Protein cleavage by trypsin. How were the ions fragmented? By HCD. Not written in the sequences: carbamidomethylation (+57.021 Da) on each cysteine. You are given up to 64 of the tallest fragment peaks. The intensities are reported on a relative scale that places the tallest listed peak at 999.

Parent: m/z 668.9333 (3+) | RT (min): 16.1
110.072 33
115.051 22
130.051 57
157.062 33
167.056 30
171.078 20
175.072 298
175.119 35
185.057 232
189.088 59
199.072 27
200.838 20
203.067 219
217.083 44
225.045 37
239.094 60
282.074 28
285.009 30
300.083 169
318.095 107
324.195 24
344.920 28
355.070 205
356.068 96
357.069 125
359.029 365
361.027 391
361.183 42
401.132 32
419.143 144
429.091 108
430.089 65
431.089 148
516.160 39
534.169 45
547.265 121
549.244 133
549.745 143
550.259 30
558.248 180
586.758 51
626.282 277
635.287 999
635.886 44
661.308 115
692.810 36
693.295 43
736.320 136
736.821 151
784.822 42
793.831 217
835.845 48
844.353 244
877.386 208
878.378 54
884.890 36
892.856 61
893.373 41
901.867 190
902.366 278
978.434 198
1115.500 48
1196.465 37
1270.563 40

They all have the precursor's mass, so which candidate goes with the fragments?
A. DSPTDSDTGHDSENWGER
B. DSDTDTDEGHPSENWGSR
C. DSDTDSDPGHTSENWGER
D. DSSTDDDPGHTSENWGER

DSDTDSDPGHTSENWGER, labeled C.

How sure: high
Identified fragments:
110.072,imm(H)
171.078,int(TS-H2O)
175.072,a2
175.119,y1
185.057,b2-H2O
189.088,int(TS)
199.072,int(DT-H2O)
203.067,b2
217.083,int(DT)
300.083,b3-H2O
318.095,b3
361.183,y3
401.132,b4-H2O
419.143,b4
516.160,b5-H2O
534.169,b5
547.265,y4
549.244,y9-H2O^2
549.745,y9-H2O^2 13C
558.248,y9^2
586.758,y10^2
626.282,y11-H2O^2
635.287,y11^2
661.308,y5
736.320,y13^2
736.821,y13^2 13C
784.822,y14-H2O^2
793.831,y14^2
835.845,y15-NH3^2
844.353,y15^2
877.386,y7
892.856,y16-H2O^2
901.867,y16^2
902.366,y16^2 13C
978.434,y8
1115.500,y9